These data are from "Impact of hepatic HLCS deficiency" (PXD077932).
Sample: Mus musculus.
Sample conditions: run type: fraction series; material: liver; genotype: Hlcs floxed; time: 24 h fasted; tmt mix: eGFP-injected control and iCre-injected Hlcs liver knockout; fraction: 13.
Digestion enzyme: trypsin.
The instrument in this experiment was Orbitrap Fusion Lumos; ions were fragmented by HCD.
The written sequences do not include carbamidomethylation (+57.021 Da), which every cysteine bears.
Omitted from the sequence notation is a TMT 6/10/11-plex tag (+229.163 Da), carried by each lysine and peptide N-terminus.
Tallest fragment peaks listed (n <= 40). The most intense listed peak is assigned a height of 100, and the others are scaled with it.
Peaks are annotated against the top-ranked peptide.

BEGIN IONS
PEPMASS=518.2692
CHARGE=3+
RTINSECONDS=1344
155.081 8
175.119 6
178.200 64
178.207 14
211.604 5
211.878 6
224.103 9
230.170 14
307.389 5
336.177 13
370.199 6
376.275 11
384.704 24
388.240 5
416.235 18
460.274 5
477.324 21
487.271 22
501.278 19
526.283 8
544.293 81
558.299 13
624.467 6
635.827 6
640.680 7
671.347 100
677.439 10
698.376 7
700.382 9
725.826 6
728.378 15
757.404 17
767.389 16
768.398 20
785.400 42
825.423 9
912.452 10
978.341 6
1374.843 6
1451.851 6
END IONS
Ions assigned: 671.35 is y7, 544.29 is b4, 785.40 is b7, 384.70 is y8 2+, 487.27 is b3, 768.40 is y8, 501.28 is y5, 416.24 is b2, 757.40 is a7, 767.39 is b7-H2O, 728.38 is b6, 230.17 is intact tag, 558.30 is y6, 336.18 is y7 2+, 912.45 is y10, 700.38 is a6, 825.42 is y9, 155.08 is internal GP, 526.28 is b4-H2O, 175.12 is y1, 388.24 is a2
Proposed peptides:
1) GEAGPSGPP(+15.99)GPTGAR [90%]
PTMs: oxidation on P9 | Molecular formula: C62[13C]4H106N19[15N]O23 | Calculated mass: 1551.7844 Da | Matched intensity: 70% | Bonds covered: 10 of 14 | Neutral mass: 1551.786 Da | Residues the ladder does not order: G1-E2, P11-A14